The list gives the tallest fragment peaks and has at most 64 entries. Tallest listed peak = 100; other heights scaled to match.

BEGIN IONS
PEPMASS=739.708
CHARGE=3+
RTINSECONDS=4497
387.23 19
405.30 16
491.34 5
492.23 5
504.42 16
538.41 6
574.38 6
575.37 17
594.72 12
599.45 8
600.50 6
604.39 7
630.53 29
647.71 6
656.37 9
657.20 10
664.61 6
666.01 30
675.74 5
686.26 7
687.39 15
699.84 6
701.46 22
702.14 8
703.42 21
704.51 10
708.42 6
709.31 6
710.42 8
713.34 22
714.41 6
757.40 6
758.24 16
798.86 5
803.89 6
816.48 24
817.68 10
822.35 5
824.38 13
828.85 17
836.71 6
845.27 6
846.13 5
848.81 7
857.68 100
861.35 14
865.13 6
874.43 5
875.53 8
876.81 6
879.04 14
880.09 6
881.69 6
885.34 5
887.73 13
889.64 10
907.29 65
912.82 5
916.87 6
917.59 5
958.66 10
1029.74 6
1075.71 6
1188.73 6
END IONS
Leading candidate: (+27.99)-QKLEETSAC(+57.02)LAAALQAVEEK
Certainty: moderate
Could also be: none found
Measured neutral mass: 2216.102 Da
Interpreted peaks: [(857.68, "b16++"), (907.29, "b17++"), (666.01, "b12++"), (630.53, "b11++"), (816.48, "y7"), (701.46, "b13++"), (703.42, "y6"), (387.23, "y3-H2O"), (575.37, "y5"), (405.30, "y3"), (758.24, "b14++"), (504.42, "y4"), (687.39, "y13++"), (887.73, "y8"), (594.72, "b10++"), (958.66, "y9"), (704.51, "y6 isotope"), (656.37, "b5"), (757.40, "b6"), (1188.73, "b10"), (1075.71, "b9"), (1029.74, "y10")]

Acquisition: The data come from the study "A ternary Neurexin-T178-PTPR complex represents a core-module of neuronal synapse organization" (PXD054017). Species listed for the study: Mus musculus and Rattus norvegicus. Sample conditions: material: brain membrane fraction; treatment: affinity purification with anti-RTN4R; method: Orbitrap Elite, CID top10. The proteins were cleaved with trypsin. The fragment scans are low resolution (about ±0.5 m/z).